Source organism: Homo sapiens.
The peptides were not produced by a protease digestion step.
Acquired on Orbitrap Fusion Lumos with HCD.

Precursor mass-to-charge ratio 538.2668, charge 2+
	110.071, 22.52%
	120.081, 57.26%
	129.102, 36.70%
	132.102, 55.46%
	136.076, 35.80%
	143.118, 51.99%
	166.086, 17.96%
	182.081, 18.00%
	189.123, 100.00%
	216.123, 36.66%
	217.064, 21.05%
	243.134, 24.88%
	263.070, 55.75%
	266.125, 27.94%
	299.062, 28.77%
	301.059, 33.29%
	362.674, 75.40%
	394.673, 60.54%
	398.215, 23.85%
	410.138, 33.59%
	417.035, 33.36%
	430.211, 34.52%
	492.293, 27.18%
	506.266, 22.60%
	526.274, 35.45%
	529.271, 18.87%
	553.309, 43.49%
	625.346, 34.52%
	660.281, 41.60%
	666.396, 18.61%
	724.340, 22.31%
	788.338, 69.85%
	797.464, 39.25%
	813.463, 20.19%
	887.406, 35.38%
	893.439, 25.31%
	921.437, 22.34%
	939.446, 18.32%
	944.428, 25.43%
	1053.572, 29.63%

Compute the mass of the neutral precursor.
It is 1074.519 Da, since (m/z − 1.00728) × 2 gives that value.

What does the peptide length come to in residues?
Residue count: 9.

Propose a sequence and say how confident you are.
M(ox)DFIHQVGL [99%]

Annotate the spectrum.
y1 +L at 132.102; y2 +G at 189.123; y5 +HQV at 553.309; y6 +I at 666.396; y7 +F at 813.463; b2 +M(ox)D at 263.070; b3 +F at 410.138; b5 +IH at 660.281; b6 +Q at 788.338; b6²⁺ at 394.673; b7 +V at 887.406; b8 +G at 944.428; b6-CH4SO at 724.340; precursor-CH4SO²⁺ at 506.266; internal-HQ at 266.125; internal-FIHQ at 526.274; imm. H at 110.071; imm. F at 120.081

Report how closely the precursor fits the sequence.
By calculation the m/z is 538.2657, which means an error of +2.1 ppm.

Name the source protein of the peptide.
Nuclear pore complex protein Nup133 (NUP133, Q8WUM0), residues 612 to 620.

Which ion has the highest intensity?
At m/z 189.123 the ion is y2, which denotes the last 2 residues (GL), charge 1+.